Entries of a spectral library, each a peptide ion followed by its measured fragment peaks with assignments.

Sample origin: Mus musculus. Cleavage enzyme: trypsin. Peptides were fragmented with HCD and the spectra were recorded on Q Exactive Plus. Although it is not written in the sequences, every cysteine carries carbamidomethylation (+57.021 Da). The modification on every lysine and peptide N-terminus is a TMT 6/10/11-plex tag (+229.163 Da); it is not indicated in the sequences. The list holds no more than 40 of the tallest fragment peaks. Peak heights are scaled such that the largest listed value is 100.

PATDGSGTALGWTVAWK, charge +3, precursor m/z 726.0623
132.081,12
159.091,100 = W immonium
173.128,10 = internal TV-CO
201.123,6 = internal TV
210.087,7
216.112,7 = internal GW-CO
226.118,9
230.169,43 = cleaved tag
244.107,7 = internal GW
248.180,9
270.123,7
327.144,8
376.274,76 = y1
398.259,11 = b2
435.728,7
440.720,14
449.726,26
458.731,10
471.247,7
485.244,27
499.306,8 = b3
556.296,10
562.353,87 = y2
614.333,28 = b4
633.390,79 = y3
655.363,7
671.354,10 = b5
732.458,29 = y4
758.385,10 = b6
783.420,9
815.407,13 = b7
833.505,22 = y5
898.443,16 = b8-H2O
916.453,16 = b8
969.479,8 = b9-H2O
987.490,43 = b9
1076.607,6 = y7
1100.575,21 = b10
1157.596,34 = b11
1297.659,7
Confidence: 99%

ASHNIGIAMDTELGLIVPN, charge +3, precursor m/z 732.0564
110.071,6 = H immonium
120.080,7
133.060,11 = y1
136.075,14
155.081,8
159.091,4
213.086,20 = y2-NH3
230.112,100 = y2
230.169,18 = cleaved tag
320.173,13 = b4++
329.180,4 = y3
362.716,5
376.274,20
376.714,7 = b5++
405.225,32 = b6++
447.769,9
461.767,18 = b7++
497.285,29 = b8++
507.315,5
520.327,22
525.296,6 = b3
562.805,5 = b9++
620.318,17 = b10++
635.353,8
639.338,10 = b4
661.837,12 = b11-H2O++
670.842,9 = b11++
693.393,5
714.395,7
726.357,10 = b12-H2O++
726.859,11 = b12-H2O++ isotope
735.362,15 = b12++
735.863,17 = b12++ isotope
752.421,9 = b5
809.442,8 = b6
820.415,7 = b14++
820.915,10 = b14++ isotope
922.525,11 = b7
969.500,5
993.562,6 = b8
Confidence: 99%

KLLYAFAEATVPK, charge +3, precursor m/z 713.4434
108.044,61
109.076,8
110.071,10
112.076,8
120.081,22 = F immonium
133.086,7
136.075,10 = Y immonium
175.118,11
193.012,11
201.101,70
230.169,43 = cleaved tag
237.167,8 = y2++
248.180,19
282.039,13
316.224,6
322.033,14
323.017,7
331.141,13
336.761,6
349.152,7
350.758,12 = b2++
375.096,28
376.274,26 = y1
393.303,7
407.300,25 = b3++
473.327,100 = y2
488.831,36 = b4++
504.116,7
505.101,18
510.352,6
524.350,43 = b5++
583.886,11
597.884,30 = b6++
633.402,24 = b7++
673.440,7 = y4
689.413,7 = b8-NH3++
697.923,27 = b8++
733.442,9 = b9++
744.481,7 = y5
774.960,8 = b10-H2O++
Confidence: 99%